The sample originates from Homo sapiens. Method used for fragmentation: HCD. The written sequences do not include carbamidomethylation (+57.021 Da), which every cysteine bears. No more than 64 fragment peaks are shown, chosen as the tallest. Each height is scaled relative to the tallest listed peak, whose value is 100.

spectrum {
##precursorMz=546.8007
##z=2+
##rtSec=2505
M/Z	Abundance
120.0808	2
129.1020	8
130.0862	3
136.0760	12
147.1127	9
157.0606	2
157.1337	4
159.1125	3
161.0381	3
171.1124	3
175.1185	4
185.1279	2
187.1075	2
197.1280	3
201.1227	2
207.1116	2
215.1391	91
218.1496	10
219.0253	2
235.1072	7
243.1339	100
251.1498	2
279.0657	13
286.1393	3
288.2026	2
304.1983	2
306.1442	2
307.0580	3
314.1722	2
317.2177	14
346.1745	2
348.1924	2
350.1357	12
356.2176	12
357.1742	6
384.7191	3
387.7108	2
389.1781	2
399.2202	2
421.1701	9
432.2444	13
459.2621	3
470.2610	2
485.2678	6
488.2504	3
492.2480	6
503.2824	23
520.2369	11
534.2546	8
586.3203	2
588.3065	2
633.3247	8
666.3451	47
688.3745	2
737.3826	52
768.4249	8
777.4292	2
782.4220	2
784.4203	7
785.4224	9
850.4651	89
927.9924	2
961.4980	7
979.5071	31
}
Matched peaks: {"147.1127": "y1", "218.1496": "y2", "317.2177": "y3", "432.2444": "y4", "503.2824": "y5", "666.3451": "y6", "737.3826": "y7", "850.4651": "y8", "979.5071": "y9", "243.1339": "b2", "356.2176": "b3", "129.1020": "y1-H2O", "130.0862": "y1-NH3", "201.1227": "y2-NH3", "485.2678": "y5-H2O", "961.4980": "y9-H2O", "215.1391": "a2", "157.1337": "LA-CO internal", "171.1124": "VA internal", "185.1279": "LA internal", "207.1116": "AY-CO internal", "235.1072": "AY internal", "286.1393": "ADV internal", "306.1442": "AYA internal", "314.1722": "ELA internal", "348.1924": "LAY internal", "350.1357": "YAD internal", "357.1742": "ADVA internal", "421.1701": "AYAD internal", "136.0760": "imm Y"}
Match: IELAYADVAK
Confidence: 0.99
Modifications: none
Source protein: Chloride intracellular channel protein 5 (CLIC5, Q9NZA1)
Residues the ladder does not order: none